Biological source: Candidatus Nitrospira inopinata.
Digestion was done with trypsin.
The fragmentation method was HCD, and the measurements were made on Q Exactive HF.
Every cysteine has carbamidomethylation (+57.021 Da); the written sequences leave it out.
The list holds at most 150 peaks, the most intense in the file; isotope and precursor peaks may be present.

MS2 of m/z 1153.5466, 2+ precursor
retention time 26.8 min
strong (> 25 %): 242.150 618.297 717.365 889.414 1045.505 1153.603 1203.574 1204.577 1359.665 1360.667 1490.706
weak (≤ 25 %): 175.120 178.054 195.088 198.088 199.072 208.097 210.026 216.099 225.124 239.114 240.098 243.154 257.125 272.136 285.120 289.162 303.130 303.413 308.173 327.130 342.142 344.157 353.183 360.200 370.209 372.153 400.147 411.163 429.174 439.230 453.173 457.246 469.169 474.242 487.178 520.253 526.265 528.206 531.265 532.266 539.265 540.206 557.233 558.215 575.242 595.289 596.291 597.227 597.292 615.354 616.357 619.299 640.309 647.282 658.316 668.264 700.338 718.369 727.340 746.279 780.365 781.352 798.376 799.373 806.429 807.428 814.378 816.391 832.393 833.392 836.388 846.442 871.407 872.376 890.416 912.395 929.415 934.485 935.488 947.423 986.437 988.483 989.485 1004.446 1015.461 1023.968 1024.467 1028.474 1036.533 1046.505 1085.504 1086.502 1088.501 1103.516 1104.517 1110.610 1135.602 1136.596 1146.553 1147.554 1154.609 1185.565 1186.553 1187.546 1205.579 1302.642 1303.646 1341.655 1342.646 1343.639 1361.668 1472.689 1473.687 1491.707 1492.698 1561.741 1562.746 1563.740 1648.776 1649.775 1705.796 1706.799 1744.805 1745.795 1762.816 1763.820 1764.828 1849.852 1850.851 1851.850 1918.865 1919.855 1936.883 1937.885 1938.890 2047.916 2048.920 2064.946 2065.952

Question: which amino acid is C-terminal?
Arginine, symbol R.

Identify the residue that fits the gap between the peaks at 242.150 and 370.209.
The separation is 128.059, consistent with glutamine (Q) at residue mass 128.059.

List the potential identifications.
#1 LQQSSGGSAMGVGTGVGDVSGNANR (confidence 99%)

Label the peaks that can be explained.
y(13)+ = 1203.574, y(15)+ = 1359.665, y(7)+ = 717.365, y(9)+ = 889.414, y(13)+ M+1 = 1204.577, y(16)+ = 1490.706, y(15)+ M+1 = 1360.667, y(6)+ = 618.297, b(2)+ = 242.150, y(11)+ = 1045.505, y(16)+ M+1 = 1491.707, y(17)+ = 1561.741, y(20)+ = 1762.816, y(5)+ = 531.265, y(22)+ = 1936.883, y(14)+ = 1302.642, y(21)+ = 1849.852, y(22)+ M+1 = 1937.885, y(20)+ M+1 = 1763.820, y(12)+ = 1146.553, b(3)+ = 370.209, y(9)+ M+1 = 890.416, y(17)+ M+1 = 1562.746, y(21)+ M+1 = 1850.851, y(11)+ M+1 = 1046.505, y(1)+ = 175.120, y(7)+ M+1 = 718.369, y(19)+ = 1705.796, y(18)+ = 1648.776, y(10)+ = 988.483, y(3)+ = 360.200, y(8)+ = 832.393, QQ internal = 257.125, y(13)-H2O+ = 1185.565, y(2)+ = 289.162, y(19)+ M+1 = 1706.799, y(13)-NH3+ = 1186.553, y(18)+ M+1 = 1649.775, y(14)+ M+1 = 1303.646, b(2)-NH3+ = 225.124, y(12)+ M+1 = 1147.554, QS internal = 216.099, y(13)+ M+2 = 1205.579, y(6)+ M+1 = 619.299, b(9)-H2O+ = 798.376, y(23)-H2O++ M+1 = 1024.467, y(4)+ = 474.242, y(23)+ = 2064.946, y(15)-NH3+ = 1342.646, y(15)+ M+2 = 1361.668, b(9)+ = 816.391, y(23)-NH3+ = 2047.916, y(23)-H2O++ = 1023.968, y(23)+ M+1 = 2065.952, y(15)-H2O+ = 1341.655, QSS-H2O internal = 285.120, QS-H2O internal = 198.088, b(12)+ = 1103.516, y(20)+ M+2 = 1764.828, y(23)-NH3+ M+1 = 2048.920, b(10)+ = 947.423, b(3)-NH3+ = 353.183, y(5)+ M+1 = 532.266, y(22)+ M+2 = 1938.890, b(4)+ = 457.246, b(9)-H2O+ M+1 = 799.373, b(10)-H2O+ = 929.415, y(16)-NH3+ = 1473.687, y(21)+ M+2 = 1851.850, b(7)+ = 658.316, y(2)-NH3+ = 272.136, b(5)-H2O+ = 526.265, y(10)+ M+1 = 989.485, b(4)-H2O+ = 439.230, y(7)-NH3+ = 700.338, b(7)-H2O+ = 640.309, b(11)+ = 1004.446, b(12)-H2O+ = 1085.504, y(8)+ M+1 = 833.392, y(16)-H2O+ = 1472.689, y(16)+ M+2 = 1492.698, b(12)-H2O+ M+1 = 1086.502, y(20)-H2O+ = 1744.805, b(2)+ M+1 = 243.154, QQS internal = 344.157, y(22)-H2O+ = 1918.865, y(20)-H2O+ M+1 = 1745.795, y(17)+ M+2 = 1563.740, y(22)-H2O+ M+1 = 1919.855, y(11)-NH3+ = 1028.474, b(11)-H2O+ = 986.437, b(8)-H2O+ = 727.340, y(15)-NH3+ M+1 = 1343.639, QSS internal = 303.130, y(8)-H2O+ = 814.378, b(12)+ M+1 = 1104.517, y(9)-H2O+ = 871.407

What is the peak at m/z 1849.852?
The peak at m/z 1849.852 is the ion y(21)+, which here means the last 21 residues (SGGSAMGVGTGVGDVSGNANR), charge 1+.

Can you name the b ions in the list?
b2, b3, b4, b7, b9, b10, b11 and b12.

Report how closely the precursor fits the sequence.
The error is +3.0 ppm relative to the theoretical m/z of 1153.5431.